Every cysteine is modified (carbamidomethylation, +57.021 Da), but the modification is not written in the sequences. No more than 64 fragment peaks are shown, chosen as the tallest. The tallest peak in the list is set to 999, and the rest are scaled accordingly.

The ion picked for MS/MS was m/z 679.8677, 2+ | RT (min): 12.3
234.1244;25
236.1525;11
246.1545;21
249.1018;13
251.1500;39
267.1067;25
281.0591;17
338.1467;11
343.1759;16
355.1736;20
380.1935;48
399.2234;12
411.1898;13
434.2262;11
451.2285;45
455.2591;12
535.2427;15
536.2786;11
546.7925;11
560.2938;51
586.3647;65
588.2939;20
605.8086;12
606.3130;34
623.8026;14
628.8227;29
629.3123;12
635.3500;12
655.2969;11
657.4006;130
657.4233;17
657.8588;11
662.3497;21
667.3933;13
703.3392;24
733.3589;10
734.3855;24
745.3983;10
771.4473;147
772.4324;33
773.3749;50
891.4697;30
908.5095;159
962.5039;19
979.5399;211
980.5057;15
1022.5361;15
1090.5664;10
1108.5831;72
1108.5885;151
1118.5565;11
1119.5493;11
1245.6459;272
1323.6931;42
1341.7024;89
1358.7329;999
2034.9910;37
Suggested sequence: LHEAHNALLNAR [0.99]
PTMs: none | Precursor mass error: -0.5 ppm | Bonds covered: 8 of 11 | Stretches of unproven order: L8-N10, A11-R12
What each peak is:
246.1545 → y2
586.3647 → y5
657.4006 → y6
771.4473 → y7
908.5095 → y8
979.5399 → y9
1108.5831 → y10
1245.6459 → y11
251.1500 → b2
380.1935 → b3
451.2285 → b4
588.2939 → b5
773.3749 → b7
343.1759 → y3-NH3
891.4697 → y8-NH3
962.5039 → y9-NH3
1090.5664 → y10-H2O
560.2938 → a5
1358.7329 → p
267.1067 → internal-HE
338.1467 → internal-HEA

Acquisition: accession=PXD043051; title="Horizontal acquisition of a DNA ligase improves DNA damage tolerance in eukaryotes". Sample species: Adineta vaga. The sample: material: whole animal soluble protein extract. Digestion: trypsin. Acquisition instrument: timsTOF Pro.